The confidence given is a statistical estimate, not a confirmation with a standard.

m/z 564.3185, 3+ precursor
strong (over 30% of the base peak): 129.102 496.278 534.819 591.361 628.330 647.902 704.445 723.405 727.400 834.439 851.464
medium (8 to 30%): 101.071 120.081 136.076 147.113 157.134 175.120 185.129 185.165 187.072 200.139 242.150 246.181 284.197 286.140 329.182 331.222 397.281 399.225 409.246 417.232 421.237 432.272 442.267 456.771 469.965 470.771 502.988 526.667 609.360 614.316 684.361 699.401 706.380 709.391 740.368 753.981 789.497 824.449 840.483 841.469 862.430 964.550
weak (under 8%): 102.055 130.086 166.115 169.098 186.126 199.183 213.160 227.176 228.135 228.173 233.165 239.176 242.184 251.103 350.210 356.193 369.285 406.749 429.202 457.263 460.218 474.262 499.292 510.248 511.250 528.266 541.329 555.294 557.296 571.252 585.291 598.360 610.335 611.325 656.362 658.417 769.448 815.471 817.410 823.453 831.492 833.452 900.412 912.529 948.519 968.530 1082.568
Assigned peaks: 727.400 [b7] | 723.405 [y6] | 851.464 [y7] | 628.330 [b6] | 496.278 [y4] | 834.439 [y7-NH3] | 129.102 [y1-H2O] | 147.113 [y1] | 609.360 [y5] | 964.550 [y8] | 840.483 [b8] | 417.232 [y7-H2O^2] | 101.071 [Imm-Q] | 200.139 [b2] | 699.401 [a7] | 136.076 [Imm-Y] | 442.267 [b4] | 242.150 [internal-LQ] | 709.391 [b7-H2O] | 409.246 [y3] | 246.181 [y2] | 399.225 [internal-IGEV] | 329.182 [b3] | 187.072 [internal-GE] | 286.140 [internal-GEV] | 706.380 [y6-NH3] | 185.165 [internal-VL-CO] | 213.160 [internal-VL] | 130.086 [y1-NH3] | 228.135 [internal-NL] | 429.202 [internal-EIGE] | 102.055 [Imm-E] | 499.292 [b5] | 833.452 [y7-H2O] | 251.103 [internal-SY] | 823.453 [b8-NH3] | 356.193 [internal-LQN] | 474.262 [y8-NH3^2] | 228.173 [y2-H2O]
Sequences that fit:
1. AKEIGEVLQNLSYVK - 0.99
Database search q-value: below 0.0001 | From protein: Threonine aldolase (Celly_2715, F0RAG9) | Taxon: Cellulophaga lytica | Measured neutral mass: 1689.934 Da | Order not shown by the fragments: A1-K2

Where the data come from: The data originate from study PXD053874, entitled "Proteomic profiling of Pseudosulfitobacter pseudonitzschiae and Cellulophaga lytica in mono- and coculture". Species listed for the study: Cellulophaga lytica and Pseudosulfitobacter pseudonitzschiae. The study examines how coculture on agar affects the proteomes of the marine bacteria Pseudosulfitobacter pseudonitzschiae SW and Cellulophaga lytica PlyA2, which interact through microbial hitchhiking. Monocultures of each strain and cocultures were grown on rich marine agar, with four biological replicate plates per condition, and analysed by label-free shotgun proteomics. The sample: material: cells from agar colonies; medium: RMAR agar (1.2% agar). enzyme=trypsin. MS instrument: Orbitrap Exploris 480 | fragmentation: HCD.